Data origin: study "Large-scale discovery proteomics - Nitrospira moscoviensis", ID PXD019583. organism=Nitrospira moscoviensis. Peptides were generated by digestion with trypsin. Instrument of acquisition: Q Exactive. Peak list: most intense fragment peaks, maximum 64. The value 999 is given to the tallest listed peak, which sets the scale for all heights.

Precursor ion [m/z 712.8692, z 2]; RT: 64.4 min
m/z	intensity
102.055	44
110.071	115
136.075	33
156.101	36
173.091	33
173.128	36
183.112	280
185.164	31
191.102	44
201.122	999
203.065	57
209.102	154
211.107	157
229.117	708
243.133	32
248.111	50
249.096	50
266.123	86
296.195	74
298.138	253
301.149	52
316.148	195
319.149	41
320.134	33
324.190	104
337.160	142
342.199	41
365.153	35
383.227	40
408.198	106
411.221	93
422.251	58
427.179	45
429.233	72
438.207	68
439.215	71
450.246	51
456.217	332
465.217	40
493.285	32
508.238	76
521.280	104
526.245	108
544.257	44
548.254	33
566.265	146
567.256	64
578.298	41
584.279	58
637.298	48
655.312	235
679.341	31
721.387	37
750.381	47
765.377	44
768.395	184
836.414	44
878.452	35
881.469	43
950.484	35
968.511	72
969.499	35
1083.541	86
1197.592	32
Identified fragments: a(1) = 102.055; immonium H = 110.071; y(2)-H2O = 173.091; y(2) = 191.102; a(2) = 201.122; DS internal = 203.065; HA internal = 209.102; b(2)-H2O = 211.107; b(2) = 229.117; QH internal = 266.123; IDS-H2O internal = 298.138; y(4)-H2O = 301.149; IDS internal = 316.148; b(3)-H2O = 324.190; AQH internal = 337.160; b(3) = 342.199; AQHA internal = 408.198; IDSL internal = 429.233; y(5)-H2O = 438.207; b(4)-H2O = 439.215; LAQH internal = 450.246; y(5) = 456.217; b(5)-H2O = 526.245; b(5) = 544.257; y(6)-H2O = 566.265; y(6)-NH3 = 567.256; y(6) = 584.279; y(7)-H2O = 637.298; y(7) = 655.312; y(8)-H2O = 750.381; y(8) = 768.395; y(9) = 881.469; y(10) = 968.511; y(11) = 1083.541
Best hit: EVIDSLLAQHAGTA
Match probability: 0.99
Chemical formula: C61H101N17O22 | Theoretical neutral mass: 1423.7307 Da | Error: -4.8 ppm | Share of listed intensity explained: 76% | Protein match: Thioredoxin (trxA, A0A0K2GBA9) | Position in protein: 119-132 | Neutral mass: 1423.724 Da | Residues the ladder does not order: E1-V2, H10-G12, T13-A14